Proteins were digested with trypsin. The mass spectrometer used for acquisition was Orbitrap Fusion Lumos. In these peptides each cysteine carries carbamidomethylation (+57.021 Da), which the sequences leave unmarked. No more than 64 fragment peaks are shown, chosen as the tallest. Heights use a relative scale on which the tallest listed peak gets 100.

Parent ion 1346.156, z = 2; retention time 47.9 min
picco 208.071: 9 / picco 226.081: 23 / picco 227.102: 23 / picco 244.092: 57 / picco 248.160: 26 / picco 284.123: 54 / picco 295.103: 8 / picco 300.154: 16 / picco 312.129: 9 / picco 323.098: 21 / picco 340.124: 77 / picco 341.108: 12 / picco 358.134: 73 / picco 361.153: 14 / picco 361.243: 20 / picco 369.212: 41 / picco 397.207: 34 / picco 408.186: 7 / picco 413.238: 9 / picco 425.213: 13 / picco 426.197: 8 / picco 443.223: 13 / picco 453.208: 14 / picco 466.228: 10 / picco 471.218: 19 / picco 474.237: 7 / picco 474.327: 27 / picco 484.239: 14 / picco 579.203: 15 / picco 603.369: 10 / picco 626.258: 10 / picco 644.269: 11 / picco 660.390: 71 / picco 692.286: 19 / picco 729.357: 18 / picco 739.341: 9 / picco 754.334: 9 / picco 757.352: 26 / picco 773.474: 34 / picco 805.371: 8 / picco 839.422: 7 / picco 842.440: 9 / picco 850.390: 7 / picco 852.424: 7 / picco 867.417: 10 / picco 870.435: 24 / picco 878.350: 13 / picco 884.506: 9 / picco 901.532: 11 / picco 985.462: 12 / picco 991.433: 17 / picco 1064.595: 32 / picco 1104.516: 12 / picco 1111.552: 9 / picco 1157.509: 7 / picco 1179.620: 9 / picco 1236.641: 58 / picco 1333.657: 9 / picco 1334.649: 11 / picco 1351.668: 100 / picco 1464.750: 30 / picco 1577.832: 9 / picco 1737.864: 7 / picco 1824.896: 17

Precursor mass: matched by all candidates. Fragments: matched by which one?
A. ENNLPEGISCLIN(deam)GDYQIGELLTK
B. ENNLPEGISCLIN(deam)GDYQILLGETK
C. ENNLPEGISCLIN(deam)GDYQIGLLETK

Answer: A (ENNLPEGISCLIN(deam)GDYQIGELLTK).

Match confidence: high
Explained peaks:
m/z 248.160: y2
m/z 361.243: y3
m/z 474.327: y4
m/z 603.369: y5
m/z 660.390: y6
m/z 773.474: y7
m/z 901.532: y8
m/z 1064.595: y9
m/z 1179.620: y10
m/z 1236.641: y11
m/z 1351.668: y12
m/z 1464.750: y13
m/z 1577.832: y14
m/z 1737.864: y15
m/z 1824.896: y16
m/z 244.092: b2
m/z 358.134: b3
m/z 471.218: b4
m/z 754.334: b7
m/z 867.417: b8
m/z 884.506: y8-NH3
m/z 1333.657: y12-H2O
m/z 1334.649: y12-NH3
m/z 226.081: b2-H2O
m/z 340.124: b3-H2O
m/z 341.108: b3-NH3
m/z 453.208: b4-H2O
m/z 850.390: b8-NH3
m/z 443.223: a4
m/z 839.422: a8
m/z 227.102: int(PE)
m/z 284.123: int(PEG)
m/z 300.154: int(EGI)
m/z 361.153: int(ISC)
m/z 397.207: int(LPEG)
m/z 413.238: int(IGEL)
m/z 474.237: int(ISCL)
m/z 484.239: int(PEGIS)
m/z 644.269: int(PEGISC)